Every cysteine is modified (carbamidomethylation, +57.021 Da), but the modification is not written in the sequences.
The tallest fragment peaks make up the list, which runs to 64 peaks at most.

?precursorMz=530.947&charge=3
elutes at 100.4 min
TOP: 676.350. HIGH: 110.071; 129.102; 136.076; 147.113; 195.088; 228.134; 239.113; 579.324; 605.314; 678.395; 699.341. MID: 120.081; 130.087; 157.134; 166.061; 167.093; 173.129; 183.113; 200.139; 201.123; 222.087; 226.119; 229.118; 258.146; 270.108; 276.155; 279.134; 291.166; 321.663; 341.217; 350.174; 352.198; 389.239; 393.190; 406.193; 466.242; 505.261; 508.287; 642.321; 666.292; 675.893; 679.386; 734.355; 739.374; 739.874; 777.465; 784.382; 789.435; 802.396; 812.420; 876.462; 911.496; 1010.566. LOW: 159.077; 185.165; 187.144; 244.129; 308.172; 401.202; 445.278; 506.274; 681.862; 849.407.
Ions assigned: 147.11 (y1 +K); 276.16 (y2 +E); 389.24 (y3 +L); 605.31 (y5 +SE); 676.35 (y6 +A); 789.44 (y7 +L); 876.46 (y8 +S); 681.86 (y12²⁺); 739.37 (y13²⁺ +D); 229.12 (b2 +LD); 802.40 (b7); 129.10 (y1-H2O); 130.09 (y1-NH3); 258.15 (y2-H2O); 784.38 (b7-H2O); 393.19 (b7-NH3²⁺); 201.12 (a2); 401.20 (int LASE); 739.87 (y13²⁺ M+1)
Leading candidate: LDKTEQSLASELEK [99%]
Monoisotopic mass: 1589.8148 Da
Bond coverage: 9 of 13
Measured neutral mass: 1589.819 Da

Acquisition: The biological source of the sample is Homo sapiens. Digested with trypsin. The fragments were produced by HCD.